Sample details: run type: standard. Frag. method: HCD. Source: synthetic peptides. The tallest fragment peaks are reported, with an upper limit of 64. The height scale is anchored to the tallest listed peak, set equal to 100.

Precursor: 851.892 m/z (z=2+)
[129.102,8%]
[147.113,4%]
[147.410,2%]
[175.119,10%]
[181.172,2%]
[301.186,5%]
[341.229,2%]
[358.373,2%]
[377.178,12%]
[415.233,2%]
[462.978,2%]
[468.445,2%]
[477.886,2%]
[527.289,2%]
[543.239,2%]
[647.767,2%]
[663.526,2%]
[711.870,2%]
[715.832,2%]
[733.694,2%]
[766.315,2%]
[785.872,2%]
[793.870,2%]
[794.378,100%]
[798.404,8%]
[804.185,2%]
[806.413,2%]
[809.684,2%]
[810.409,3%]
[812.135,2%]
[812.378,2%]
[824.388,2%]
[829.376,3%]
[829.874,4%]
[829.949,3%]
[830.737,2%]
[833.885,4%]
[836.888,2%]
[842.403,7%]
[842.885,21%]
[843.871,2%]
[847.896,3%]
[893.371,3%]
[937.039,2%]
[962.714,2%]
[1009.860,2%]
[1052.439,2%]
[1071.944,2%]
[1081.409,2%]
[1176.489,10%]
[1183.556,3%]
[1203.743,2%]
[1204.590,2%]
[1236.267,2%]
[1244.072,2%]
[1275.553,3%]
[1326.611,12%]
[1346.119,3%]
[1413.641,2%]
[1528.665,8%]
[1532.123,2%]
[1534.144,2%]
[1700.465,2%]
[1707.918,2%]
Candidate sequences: {"DGVRVPGEGASWDSDR": 0.90}
PTMs: none
Molecular formula: C70H107N23O27
Theoretical neutral mass: 1701.7707 Da
Explained intensity: 58%
Backbone bonds with an ion: 7 of 15
Neutral mass: 1701.769 Da
Stretches of unproven order: G2-R4, P6-E8, G9-D13
Fragment matches:
m/z 175.119: y1+
m/z 377.178: y3+
m/z 527.289: b5+
m/z 785.872: y15-NH3++
m/z 794.378: y15++
m/z 810.409: b8+
m/z 842.885: precursor-H2O++
m/z 893.371: y8+
m/z 1176.489: y11+
m/z 1275.553: y12+
m/z 1326.611: b13+
m/z 1413.641: b14+
m/z 1528.665: b15+